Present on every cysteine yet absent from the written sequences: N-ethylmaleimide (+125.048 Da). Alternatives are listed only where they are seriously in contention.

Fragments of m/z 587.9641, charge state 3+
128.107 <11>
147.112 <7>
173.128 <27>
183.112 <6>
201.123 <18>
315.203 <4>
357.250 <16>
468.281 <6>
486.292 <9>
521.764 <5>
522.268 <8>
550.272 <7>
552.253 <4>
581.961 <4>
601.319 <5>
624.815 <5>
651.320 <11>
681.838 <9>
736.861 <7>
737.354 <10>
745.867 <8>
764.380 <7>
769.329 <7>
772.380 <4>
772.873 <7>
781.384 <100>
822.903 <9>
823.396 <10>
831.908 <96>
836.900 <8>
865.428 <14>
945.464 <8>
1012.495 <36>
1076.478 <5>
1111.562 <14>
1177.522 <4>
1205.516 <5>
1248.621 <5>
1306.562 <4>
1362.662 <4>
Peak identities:
  147.112 y(1) +K
  357.250 y(3) +PI
  486.292 y(4) +E
  601.319 y(5) +D
  764.380 y(6) +Y
  865.428 y(7) +T
  1012.495 y(8) +F
  1111.562 y(9) +V
  1248.621 y(10) +H
  624.815 y(10)^2+
  1362.662 y(11) +N
  681.838 y(11)^2+
  745.867 y(12)^2+ +Q
  781.384 y(13)^2+ +A
  831.908 y(14)^2+ +T
  201.123 b(2) +VT
  651.320 b(6)
  468.281 y(4)-H2O
  736.861 y(12)-H2O^2+
  737.354 y(12)-NH3^2+
  772.380 y(13)-H2O^2+
  772.873 y(13)-NH3^2+
  822.903 y(14)-H2O^2+
  823.396 y(14)-NH3^2+
  183.112 b(2)-H2O
  173.128 a(2)
  581.961 p-H2O^3+
Best match: VTAQNHVFTYDEPIK
Posterior probability: 99%
Modified residues: none; Formula: C80H120N20O25; Precursor error: -1.6 ppm; Intensity explained: 85%; Cleavages seen: 13 of 14; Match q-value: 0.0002; Stretches of unproven order: P13-I14

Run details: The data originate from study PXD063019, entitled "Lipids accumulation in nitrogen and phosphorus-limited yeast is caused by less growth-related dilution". Species listed for the study: Yarrowia lipolytica and Rhodotorula toruloides. Sample details: strain: IFO0880; material: cells; method: label-free data-dependent acquisition, Orbitrap Fusion Lumos. The proteins were cleaved with trypsin. The method of fragmentation was HCD.